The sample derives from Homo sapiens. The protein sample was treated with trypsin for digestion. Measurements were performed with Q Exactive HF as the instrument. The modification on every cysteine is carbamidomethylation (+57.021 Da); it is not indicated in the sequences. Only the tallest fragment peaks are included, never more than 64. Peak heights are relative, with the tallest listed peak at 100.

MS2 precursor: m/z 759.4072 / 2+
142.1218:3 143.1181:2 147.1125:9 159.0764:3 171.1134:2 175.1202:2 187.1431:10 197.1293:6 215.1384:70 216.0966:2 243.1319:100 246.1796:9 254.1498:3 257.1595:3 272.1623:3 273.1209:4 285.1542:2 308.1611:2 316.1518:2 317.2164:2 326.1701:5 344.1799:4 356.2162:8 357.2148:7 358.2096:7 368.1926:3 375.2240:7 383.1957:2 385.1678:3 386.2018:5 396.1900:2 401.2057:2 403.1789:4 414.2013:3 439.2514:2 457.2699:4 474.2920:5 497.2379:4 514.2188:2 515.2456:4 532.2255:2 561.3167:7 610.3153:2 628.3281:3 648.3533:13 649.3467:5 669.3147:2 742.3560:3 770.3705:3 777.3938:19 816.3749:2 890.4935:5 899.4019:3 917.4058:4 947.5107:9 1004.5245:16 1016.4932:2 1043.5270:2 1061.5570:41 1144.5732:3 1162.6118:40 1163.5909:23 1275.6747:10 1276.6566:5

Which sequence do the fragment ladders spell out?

The neutral mass calculated from the precursor m/z 759.4072 and charge 2+ is 1516.800 Da.

y fragments, read from the C-terminus, starting with one water and one proton (19.018):
y1 147.1125: +128.0947 = K
y2 246.1796: +99.0671 = V
y3 375.2240: +129.0444 = E
y4 474.2920: +99.0680 = V
y5 561.3167: +87.0247 = S
y6 648.3533: +87.0366 = S
y7 777.3938: +129.0405 = E
y8 890.4935: +113.0997 = L/I
y9 947.5107: +57.0172 = G
y10 1004.5245: +57.0138 = G
y11 1061.5570: +57.0325 = G
y12 1162.6118: +101.0548 = T
Last y ion to whole peptide (MH+): 355.20 = a gap, not read here

Beginning at a proton (1.007), read the b ions from the N-terminus:
b2 243.1319: +242.1246 = a gap that fits E + L/I, or K + N (order open)
b3 356.2162: +113.0843 = L/I
b4 457.2699: +101.0537 = T
b ion 628.3281: +171.0582 = a gap that fits G + N (order open)

That gives <gap 242.1246>LTGGGLESSVEVK; these steps do not settle the rest. L = Leu or Ile.

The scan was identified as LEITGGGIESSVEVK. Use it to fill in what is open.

The gap of 242.1246 is LE, calculated 242.127.
The peptide's calculated mass is 1516.798 Da.

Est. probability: 0.99
Fragment assignments:
143.1181,int. GI-CO
147.1125,y1
159.0764,int. TG
171.1134,int. GI
215.1384,a2
216.0966,int. TGG
243.1319,b2
246.1796,y2
254.1498,int. ITG-H2O
272.1623,int. ITG
273.1209,int. TGGG
285.1542,int. GGGI
316.1518,int. SVE
326.1701,int. EIT-H2O
344.1799,int. EIT
356.2162,b3
357.2148,y3-H2O
375.2240,y3
403.1789,int. ESSV
439.2514,b4-H2O
457.2699,b4
474.2920,y4
561.3167,y5
610.3153,b7-H2O
628.3281,b7
648.3533,y6
777.3938,y7
890.4935,y8
947.5107,y9
1004.5245,y10
1043.5270,y11-H2O
1061.5570,y11
1144.5732,y12-H2O
1162.6118,y12
1275.6747,y13